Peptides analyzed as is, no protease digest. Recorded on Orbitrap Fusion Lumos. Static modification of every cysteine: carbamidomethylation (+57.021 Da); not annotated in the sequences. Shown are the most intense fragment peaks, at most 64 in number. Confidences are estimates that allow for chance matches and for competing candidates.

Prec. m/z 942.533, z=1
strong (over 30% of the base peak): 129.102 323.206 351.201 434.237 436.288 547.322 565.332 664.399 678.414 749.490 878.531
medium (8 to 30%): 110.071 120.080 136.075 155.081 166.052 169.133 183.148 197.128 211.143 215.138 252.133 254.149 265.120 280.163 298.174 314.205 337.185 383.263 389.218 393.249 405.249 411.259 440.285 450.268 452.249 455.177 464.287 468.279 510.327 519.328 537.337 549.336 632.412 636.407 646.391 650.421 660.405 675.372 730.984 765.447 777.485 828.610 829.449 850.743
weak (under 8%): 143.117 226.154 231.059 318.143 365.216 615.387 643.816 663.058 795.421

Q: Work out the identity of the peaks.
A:
166.05: y1
265.12: y2
675.37: y6
829.45: y8
211.14: b2
365.22: b4
464.29: b5
565.33: b6
678.41: b7
777.49: b8
314.21: y3-CH4SO
765.45: y8-CH4SO
547.32: b6-H2O
660.41: b7-H2O
183.15: a2
436.29: a5
537.34: a6
650.42: a7
749.49: a8
878.53: p-CH4SO
252.13: internal-PGP
254.15: internal-GPV
280.16: internal-PVT-H2O
298.17: internal-PVT
351.20: internal-PGPV
411.26: internal-PVTL
452.25: internal-PGPVT
510.33: internal-PVTLV

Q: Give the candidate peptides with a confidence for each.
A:
#1 LPGPVTLVM[+15.9949] - 0.99

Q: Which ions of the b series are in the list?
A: b2, b4, b5, b6, b7 and b8.

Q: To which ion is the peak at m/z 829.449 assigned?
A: The signal at m/z 829.449 is annotated y8: the last 8 residues (PGPVTLVM), charge 1+.

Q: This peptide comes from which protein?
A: Threonylcarbamoyl-AMP synthase (YRDC, Q86U90, Homo sapiens), residues 145 to 153.

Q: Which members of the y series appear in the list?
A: y1, y2, y6 and y8.